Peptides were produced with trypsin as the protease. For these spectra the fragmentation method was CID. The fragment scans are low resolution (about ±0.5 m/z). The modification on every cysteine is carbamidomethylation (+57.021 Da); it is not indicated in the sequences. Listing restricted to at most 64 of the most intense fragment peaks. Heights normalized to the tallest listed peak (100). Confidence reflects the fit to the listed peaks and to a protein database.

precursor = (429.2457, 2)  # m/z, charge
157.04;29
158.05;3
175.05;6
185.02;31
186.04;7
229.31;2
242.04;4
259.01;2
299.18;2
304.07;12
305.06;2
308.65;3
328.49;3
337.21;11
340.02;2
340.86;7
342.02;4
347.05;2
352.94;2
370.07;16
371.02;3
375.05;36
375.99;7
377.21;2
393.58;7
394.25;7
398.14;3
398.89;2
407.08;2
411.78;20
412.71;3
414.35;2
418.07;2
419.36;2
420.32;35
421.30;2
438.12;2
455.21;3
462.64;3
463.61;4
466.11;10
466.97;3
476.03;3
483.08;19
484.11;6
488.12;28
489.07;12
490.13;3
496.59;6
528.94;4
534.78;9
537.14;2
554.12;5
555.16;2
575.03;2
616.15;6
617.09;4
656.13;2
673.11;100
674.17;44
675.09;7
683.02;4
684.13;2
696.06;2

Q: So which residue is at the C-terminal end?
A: Arginine, R.

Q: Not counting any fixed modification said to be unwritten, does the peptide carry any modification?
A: No, none to report.

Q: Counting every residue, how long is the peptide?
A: A total of 8 residues.

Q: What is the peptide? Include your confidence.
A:
1. ALGQIAER (prob. 99%)

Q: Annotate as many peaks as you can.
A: 157.04 = a2, 175.05 = y1, 185.02 = b2, 242.04 = b3, 304.07 = y2, 337.21 = y6^2, 370.07 = b4, 371.02 = b4 M+1, 375.05 = y3, 375.99 = y3 M+1, 420.32 = precursor-H2O^2, 455.21 = a5, 466.11 = b5-NH3, 466.97 = b5-NH3 M+1, 483.08 = b5, 484.11 = b5 M+1, 488.12 = y4, 489.07 = y4 M+1, 537.14 = b6-NH3, 554.12 = b6, 555.16 = b6 M+1, 616.15 = y5, 673.11 = y6, 674.17 = y6 M+1

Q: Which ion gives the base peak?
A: You are looking at y6 at m/z 673.11, which corresponds to the last 6 residues (GQIAER), charge 1+.

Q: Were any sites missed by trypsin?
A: It has none.

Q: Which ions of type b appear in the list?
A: b2, b3, b4, b5 and b6.

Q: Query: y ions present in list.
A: y1, y2, y3, y4, y5 and y6.